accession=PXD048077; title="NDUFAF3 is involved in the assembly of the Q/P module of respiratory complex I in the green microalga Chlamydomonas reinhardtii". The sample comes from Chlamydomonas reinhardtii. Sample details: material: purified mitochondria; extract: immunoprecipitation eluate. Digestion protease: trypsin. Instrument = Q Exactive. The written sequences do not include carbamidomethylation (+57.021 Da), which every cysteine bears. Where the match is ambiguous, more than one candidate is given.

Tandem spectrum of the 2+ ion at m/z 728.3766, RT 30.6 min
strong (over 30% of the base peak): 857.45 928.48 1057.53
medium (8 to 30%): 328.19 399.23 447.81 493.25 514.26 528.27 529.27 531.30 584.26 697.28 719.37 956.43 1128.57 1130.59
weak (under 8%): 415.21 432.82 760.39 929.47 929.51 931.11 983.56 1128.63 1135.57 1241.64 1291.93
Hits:
1. [+42.0106]-ATLAEAPTQGEGLR, probability 0.99
Modifications: acetylation on the N-terminus
Chemical formula: C61H102N18O23
Monoisotopic mass: 1454.7365 Da
Error: +1.5 ppm
Explained intensity: 78%
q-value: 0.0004
Order not shown by the fragments: A1-T2, T8-Q9, G10-R14
Fragment assignments: 531.30 -> y5 | 760.39 -> y7 | 857.45 -> y8 | 928.48 -> y9 | 1057.53 -> y10 | 529.27 -> y10^2+ | 1128.57 -> y11 | 1241.64 -> y12 | 328.19 -> b3 | 399.23 -> b4 | 528.27 -> b5 | 514.26 -> y5-17 | 719.37 -> precursor-18^2+